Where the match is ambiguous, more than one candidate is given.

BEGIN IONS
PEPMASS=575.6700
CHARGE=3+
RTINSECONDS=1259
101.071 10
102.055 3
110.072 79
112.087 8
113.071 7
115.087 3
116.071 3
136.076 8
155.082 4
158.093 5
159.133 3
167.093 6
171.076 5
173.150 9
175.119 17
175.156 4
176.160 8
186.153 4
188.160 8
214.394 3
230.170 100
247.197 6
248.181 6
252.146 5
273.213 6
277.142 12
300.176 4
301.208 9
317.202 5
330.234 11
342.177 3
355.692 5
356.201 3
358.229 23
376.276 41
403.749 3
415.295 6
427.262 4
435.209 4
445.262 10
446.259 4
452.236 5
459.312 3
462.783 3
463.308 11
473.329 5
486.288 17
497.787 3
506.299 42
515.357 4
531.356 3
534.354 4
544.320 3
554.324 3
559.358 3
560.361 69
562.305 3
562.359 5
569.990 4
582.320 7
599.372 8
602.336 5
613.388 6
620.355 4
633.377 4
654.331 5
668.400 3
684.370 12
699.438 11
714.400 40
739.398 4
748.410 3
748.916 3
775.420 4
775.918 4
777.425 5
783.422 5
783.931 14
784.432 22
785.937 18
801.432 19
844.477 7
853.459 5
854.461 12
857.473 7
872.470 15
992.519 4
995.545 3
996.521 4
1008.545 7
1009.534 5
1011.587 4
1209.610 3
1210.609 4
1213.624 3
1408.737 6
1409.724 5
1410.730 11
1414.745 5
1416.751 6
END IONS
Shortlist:
1. (+229.16)-QQLDSAHRPSK(+229.16)	0.99
Modified residues: a TMT 6/10/11-plex tag on the N-terminus and a TMT 6/10/11-plex tag on K11 | Elemental formula: C68[13C]8H127N21[15N]2O22 | Calculated mass: 1723.9735 Da | Mass error: +8.5 ppm | Share of listed intensity explained: 57% | Cleavages seen: 10 of 10 | Protein: Reticulophagy regulator 1 (Retreg1, Q8VE91) | Organism: Mus musculus | Residues the ladder does not order: none
Peaks accounted for: 101.071: immonium Q | 110.072: immonium H | 112.087: immonium R-NH3 | 230.170: whole tag | 330.234: a1 | 358.229: b1 | 376.276: y1 | 427.262: y5++ | 452.236: internal SAHR | 462.783: y6++ | 463.308: y2 | 486.288: b2 | 497.787: y7-NH3++ | 506.299: y7++ | 560.361: y3 | 569.990: prec-NH3+++ | 599.372: b3 | 620.355: y9++ | 699.438: y4-NH3 | 714.400: b4 | 783.422: b5-H2O | 801.432: b5 | 844.477: a6 | 854.461: b6-H2O | 872.470: b6 | 1009.534: b7 | 1011.587: y7

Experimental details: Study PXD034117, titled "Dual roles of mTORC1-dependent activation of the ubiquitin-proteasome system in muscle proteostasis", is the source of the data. Species of origin: Mus musculus. Recorded for this sample: material: skeletal muscle. Digested with trypsin. Instrument | Q Exactive HF.